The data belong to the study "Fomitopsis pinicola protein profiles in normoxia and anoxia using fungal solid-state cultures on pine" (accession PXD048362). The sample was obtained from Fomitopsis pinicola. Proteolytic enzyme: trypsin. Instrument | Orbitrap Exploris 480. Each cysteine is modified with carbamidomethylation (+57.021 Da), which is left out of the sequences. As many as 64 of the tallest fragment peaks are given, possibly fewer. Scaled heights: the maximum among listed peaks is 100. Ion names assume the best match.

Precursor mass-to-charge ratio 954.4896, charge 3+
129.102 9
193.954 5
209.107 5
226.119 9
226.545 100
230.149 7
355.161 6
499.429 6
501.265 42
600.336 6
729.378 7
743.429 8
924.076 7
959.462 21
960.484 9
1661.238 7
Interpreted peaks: 501.265 -> y(4), 600.336 -> y(5), 729.378 -> y(6), 959.462 -> y(8), 230.149 -> b(2), 743.429 -> b(7), 129.102 -> y(1)-H2O, 355.161 -> int(PQE)
Assignment: TKEVVSVLEDGTTVTETITEEVPQEK, probability 0.60
Observed mass: 2860.447 Da